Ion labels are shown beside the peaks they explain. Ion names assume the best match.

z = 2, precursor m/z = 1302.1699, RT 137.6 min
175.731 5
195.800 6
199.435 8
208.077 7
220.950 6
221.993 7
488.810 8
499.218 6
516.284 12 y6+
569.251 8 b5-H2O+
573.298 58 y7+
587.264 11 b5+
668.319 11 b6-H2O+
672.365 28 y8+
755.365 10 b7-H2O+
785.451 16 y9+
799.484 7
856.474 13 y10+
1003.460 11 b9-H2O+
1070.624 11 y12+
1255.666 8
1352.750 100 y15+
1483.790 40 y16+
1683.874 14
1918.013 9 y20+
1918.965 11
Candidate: ETLQDVSFTVMPGQTLALVGPSGAGK, 0.90
Molecular formula: C114H187N29O38S
Theoretical neutral mass: 2602.3313 Da
Precursor error: -2.3 ppm
Backbone bonds with an ion: 10 of 25
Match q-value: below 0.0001
Source protein: ATP-binding cassette sub-family B member 6 (ABCB6, Q9NP58)
Location: 604-629
Organism: Homo sapiens
Neutral mass: 2602.325 Da

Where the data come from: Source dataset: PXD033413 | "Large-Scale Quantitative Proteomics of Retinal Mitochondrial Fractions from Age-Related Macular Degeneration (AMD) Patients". Species: Homo sapiens. The sample: material: retinal pigment epithelium, organelle-enriched fraction; clinical group: early AMD (Minnesota Grading System stage 2). Enzyme used for proteolysis: trypsin. Run on Orbitrap Fusion Lumos.